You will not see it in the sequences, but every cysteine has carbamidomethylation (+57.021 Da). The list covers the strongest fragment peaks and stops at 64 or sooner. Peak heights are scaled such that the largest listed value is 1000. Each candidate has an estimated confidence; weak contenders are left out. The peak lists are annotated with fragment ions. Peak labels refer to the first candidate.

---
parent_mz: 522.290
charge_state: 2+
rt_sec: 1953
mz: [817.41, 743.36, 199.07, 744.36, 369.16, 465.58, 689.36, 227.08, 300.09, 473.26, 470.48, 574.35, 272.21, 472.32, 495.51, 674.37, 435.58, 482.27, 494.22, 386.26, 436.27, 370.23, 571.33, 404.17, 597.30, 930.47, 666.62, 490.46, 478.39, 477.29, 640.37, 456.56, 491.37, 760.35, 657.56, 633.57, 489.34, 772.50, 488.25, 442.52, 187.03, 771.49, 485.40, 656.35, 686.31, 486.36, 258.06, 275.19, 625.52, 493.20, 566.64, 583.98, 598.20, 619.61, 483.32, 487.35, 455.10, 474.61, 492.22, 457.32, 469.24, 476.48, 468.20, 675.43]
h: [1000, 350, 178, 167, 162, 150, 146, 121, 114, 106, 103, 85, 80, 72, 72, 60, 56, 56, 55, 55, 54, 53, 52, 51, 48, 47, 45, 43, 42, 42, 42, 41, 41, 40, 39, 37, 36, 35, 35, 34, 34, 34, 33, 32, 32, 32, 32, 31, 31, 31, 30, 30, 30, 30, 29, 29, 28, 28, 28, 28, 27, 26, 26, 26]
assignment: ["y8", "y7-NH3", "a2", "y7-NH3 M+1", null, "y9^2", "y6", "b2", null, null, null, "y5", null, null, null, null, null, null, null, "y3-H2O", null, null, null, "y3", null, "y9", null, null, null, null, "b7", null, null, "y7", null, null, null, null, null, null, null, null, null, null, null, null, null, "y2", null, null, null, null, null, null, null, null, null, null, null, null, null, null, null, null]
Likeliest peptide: LLGADAVEQK
Posterior probability: 99%
Alternative assignments: nothing close
PTMs: none | Share of listed intensity explained: 52% | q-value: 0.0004 | Observed mass: 1042.565 Da | Order not shown by the fragments: A6-V7, Q9-K10

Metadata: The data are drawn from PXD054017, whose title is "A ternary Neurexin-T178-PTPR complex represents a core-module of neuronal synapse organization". Organisms in this study: Mus musculus and Rattus norvegicus. Sample details: material: brain membrane fraction; genotype: NRX3 knockout; treatment: affinity purification with anti-NRX3; method: Orbitrap Elite, CID top10. The enzyme used for digestion was trypsin. The peptide ions were fragmented by CID. Fragment masses are of low resolution, good to about 0.5 m/z.